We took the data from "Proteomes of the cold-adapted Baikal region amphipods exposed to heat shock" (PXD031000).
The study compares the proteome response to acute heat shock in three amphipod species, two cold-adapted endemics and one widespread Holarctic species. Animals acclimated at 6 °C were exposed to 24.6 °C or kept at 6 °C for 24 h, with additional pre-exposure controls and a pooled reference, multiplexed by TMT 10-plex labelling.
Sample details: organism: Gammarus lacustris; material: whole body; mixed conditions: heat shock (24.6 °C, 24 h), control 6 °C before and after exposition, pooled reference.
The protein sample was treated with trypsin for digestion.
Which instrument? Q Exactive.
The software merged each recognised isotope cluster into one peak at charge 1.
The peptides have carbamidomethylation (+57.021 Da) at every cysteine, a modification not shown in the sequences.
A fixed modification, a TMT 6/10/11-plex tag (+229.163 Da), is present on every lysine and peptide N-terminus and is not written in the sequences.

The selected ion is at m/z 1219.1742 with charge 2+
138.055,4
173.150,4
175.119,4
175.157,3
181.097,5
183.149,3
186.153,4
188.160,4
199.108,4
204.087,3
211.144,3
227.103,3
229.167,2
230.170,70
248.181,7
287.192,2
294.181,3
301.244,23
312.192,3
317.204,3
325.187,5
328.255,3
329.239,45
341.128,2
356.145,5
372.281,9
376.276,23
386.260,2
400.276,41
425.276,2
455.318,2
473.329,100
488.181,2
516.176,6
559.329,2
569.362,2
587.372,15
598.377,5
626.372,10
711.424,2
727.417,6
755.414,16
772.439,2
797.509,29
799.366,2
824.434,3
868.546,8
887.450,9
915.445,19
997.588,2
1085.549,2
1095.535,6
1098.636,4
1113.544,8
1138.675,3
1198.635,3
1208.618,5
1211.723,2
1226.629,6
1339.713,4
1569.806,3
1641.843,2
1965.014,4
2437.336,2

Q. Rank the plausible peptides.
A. {"VAPEECPTLLTEAPLNPK": "99%"}

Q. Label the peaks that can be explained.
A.
- 473.33: y2
- 230.17: cleaved tag
- 329.24: b1
- 400.28: b2
- 797.51: y5
- 301.24: a1
- 376.28: y1
- 915.45: b6
- 755.41: b5
- 587.37: y3
- 626.37: b4
- 372.28: a2
- 887.45: a6
- 868.55: y6
- 1113.54: b8
- 727.42: a5
- 516.18: internal-PEEC
- 1226.63: b9
- 1095.54: b8-H2O
- 1208.62: b9-H2O
- 356.15: internal-PEE
- 598.38: a4
- 181.10: internal-PT-H2O
- 325.19: internal-PLN
- 1339.71: b10
- 1965.01: b16
- 199.11: internal-PT
- 1098.64: y8
- 227.10: internal-PE
- 183.15: internal-PL-CO
- 294.18: internal-PTL-H2O
- 1569.81: b12
- 211.14: internal-PL
- 1198.64: a9
- 312.19: internal-PTL
- 2437.34: precursor
- 569.36: y3-H2O
- 997.59: y7
- 1211.72: y9
- 488.18: internal-ECPT
- 455.32: y2-H2O
- 425.28: internal-PTLL
- 1085.55: a8

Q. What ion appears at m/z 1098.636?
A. m/z: 1098.636 | Ion: y8 | Description: the last 8 residues (TEAPLNPK), charge 1+

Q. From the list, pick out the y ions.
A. y1, y2, y3, y5, y6, y7, y8 and y9.